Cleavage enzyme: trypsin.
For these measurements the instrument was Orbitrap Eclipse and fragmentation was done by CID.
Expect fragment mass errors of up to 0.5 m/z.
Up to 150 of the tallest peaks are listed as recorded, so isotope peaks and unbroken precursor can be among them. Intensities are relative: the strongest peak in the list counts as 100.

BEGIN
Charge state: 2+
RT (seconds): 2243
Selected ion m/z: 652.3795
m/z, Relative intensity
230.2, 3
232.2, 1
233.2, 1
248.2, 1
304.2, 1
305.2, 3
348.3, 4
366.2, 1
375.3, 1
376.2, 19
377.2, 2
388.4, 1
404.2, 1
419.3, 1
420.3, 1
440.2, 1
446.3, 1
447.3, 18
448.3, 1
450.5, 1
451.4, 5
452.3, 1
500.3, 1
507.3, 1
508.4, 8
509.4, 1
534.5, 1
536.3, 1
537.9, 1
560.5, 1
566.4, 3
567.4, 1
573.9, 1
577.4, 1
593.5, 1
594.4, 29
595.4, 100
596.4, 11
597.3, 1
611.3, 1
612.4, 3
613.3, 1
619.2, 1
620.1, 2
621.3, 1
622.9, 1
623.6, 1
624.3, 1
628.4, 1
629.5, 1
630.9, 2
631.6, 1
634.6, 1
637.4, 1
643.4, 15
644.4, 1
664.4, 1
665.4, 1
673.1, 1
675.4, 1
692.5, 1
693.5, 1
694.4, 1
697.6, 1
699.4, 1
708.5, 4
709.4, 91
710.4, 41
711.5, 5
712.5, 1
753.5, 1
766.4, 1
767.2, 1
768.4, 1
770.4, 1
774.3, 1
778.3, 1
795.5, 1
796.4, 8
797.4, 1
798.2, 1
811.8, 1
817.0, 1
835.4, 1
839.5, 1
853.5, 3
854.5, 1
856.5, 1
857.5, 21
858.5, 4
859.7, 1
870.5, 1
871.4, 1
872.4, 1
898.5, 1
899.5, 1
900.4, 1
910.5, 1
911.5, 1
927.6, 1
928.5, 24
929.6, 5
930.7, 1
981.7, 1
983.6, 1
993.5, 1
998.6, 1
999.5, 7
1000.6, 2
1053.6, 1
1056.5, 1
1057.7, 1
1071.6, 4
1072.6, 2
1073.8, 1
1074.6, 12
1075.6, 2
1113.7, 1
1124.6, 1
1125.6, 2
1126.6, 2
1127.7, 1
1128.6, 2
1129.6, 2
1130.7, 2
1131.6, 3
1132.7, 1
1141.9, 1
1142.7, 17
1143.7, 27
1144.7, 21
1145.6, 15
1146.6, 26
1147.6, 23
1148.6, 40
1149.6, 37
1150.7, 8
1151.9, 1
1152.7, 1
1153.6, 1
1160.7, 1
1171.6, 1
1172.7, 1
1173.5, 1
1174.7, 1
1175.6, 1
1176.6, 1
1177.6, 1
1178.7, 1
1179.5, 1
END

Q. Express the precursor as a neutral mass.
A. M = (m/z − 1.00728) × 2 = 1302.744 Da.

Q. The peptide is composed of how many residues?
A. A total of 7 residues.

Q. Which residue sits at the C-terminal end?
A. Lysine (K).

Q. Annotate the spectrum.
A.
| m/z | ion |
|---|---|
| 451.4 | y1 +K(tmtpro) |
| 595.4 | y3 +GS |
| 708.5 | y4 +L |
| 709.4 | b4 |
| 853.5 | b6 +GS |
| 643.4 | precursor-H2O++ |
| 710.4 | b4 isotope |
| 854.5 | b6 isotope |

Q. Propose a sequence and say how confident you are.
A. (tmtpro)-M(ox)GSLGSK(tmtpro)
Conf.: 0.85
Lower-ranked matches: none in contention

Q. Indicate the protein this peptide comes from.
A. ADP-ribosylation factor-like protein 14 (ARL14, Q8N4G2), residues 1 to 7.

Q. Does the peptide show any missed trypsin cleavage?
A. No missed cleavages.

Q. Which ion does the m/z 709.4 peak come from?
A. m/z 709.4 = b4; the first 4 residues (MGSL), charge 1+.

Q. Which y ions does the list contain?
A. y1, y3 and y4.